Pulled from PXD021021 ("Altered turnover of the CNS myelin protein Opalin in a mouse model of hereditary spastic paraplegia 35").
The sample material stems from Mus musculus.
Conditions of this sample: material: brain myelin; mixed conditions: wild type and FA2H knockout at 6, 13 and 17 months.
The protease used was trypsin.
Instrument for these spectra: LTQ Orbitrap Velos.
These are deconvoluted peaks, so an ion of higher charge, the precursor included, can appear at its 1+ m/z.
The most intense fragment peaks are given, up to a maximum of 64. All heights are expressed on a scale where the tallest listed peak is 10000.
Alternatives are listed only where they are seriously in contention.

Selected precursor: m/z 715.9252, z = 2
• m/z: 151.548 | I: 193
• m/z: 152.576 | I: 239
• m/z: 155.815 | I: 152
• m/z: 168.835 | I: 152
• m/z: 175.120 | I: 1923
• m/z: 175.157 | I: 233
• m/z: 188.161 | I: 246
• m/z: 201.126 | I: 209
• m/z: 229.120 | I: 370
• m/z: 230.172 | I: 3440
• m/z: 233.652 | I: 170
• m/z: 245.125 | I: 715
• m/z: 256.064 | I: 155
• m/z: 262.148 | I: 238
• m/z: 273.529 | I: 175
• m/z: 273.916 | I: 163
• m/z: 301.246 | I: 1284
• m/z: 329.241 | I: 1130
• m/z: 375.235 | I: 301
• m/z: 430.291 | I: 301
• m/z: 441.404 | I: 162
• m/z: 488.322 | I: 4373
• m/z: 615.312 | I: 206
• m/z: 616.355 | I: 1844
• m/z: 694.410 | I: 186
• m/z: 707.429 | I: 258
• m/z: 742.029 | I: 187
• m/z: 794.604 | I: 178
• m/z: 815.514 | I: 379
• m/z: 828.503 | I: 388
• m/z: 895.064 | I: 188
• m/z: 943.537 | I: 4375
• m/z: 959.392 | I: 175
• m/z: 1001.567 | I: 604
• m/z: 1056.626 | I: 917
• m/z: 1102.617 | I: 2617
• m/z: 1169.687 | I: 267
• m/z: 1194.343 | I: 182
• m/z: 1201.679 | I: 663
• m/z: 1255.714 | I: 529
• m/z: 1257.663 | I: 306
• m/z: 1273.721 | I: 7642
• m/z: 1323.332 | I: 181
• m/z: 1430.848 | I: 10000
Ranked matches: {"(tmt)-VTGEVLDILSR": 0.99}
Molecular formula: C60[13C]4H112N15[15N]O20
Precursor error: +1.1 ppm
Matched intensity: 74%
Bond coverage: 8 of 10
Protein: Flotillin-1 (Flot1, O08917)
Location: 393-403
Observed mass: 1429.836 Da
Assigned peaks:
• m/z: 151.548 | I: 193 "?"
• m/z: 152.576 | I: 239 "?"
• m/z: 155.815 | I: 152 "?"
• m/z: 168.835 | I: 152 "?"
• m/z: 175.120 | I: 1923 "y1"
• m/z: 175.157 | I: 233 "?"
• m/z: 188.161 | I: 246 "?"
• m/z: 201.126 | I: 209 "internal-LS"
• m/z: 229.120 | I: 370 "internal-EV"
• m/z: 230.172 | I: 3440 "intact tag"
• m/z: 233.652 | I: 170 "?"
• m/z: 245.125 | I: 715 "y2-NH3"
• m/z: 256.064 | I: 155 "?"
• m/z: 262.148 | I: 238 "y2"
• m/z: 273.529 | I: 175 "?"
• m/z: 273.916 | I: 163 "?"
• m/z: 301.246 | I: 1284 "a1"
• m/z: 329.241 | I: 1130 "b1"
• m/z: 375.235 | I: 301 "y3"
• m/z: 430.291 | I: 301 "b2"
• m/z: 441.404 | I: 162 "?"
• m/z: 488.322 | I: 4373 "y4"
• m/z: 615.312 | I: 206 "?"
• m/z: 616.355 | I: 1844 "b4"
• m/z: 694.410 | I: 186 "?"
• m/z: 707.429 | I: 258 "precursor-NH3++"
• m/z: 742.029 | I: 187 "?"
• m/z: 794.604 | I: 178 "?"
• m/z: 815.514 | I: 379 "y7"
• m/z: 828.503 | I: 388 "b6"
• m/z: 895.064 | I: 188 "?"
• m/z: 943.537 | I: 4375 "b7"
• m/z: 959.392 | I: 175 "?"
• m/z: 1001.567 | I: 604 "y9"
• m/z: 1056.626 | I: 917 "b8"
• m/z: 1102.617 | I: 2617 "y10"
• m/z: 1169.687 | I: 267 "b9"
• m/z: 1194.343 | I: 182 "?"
• m/z: 1201.679 | I: 663 "?"
• m/z: 1255.714 | I: 529 "?"
• m/z: 1257.663 | I: 306 "?"
• m/z: 1273.721 | I: 7642 "?"
• m/z: 1323.332 | I: 181 "?"
• m/z: 1430.848 | I: 10000 "precursor"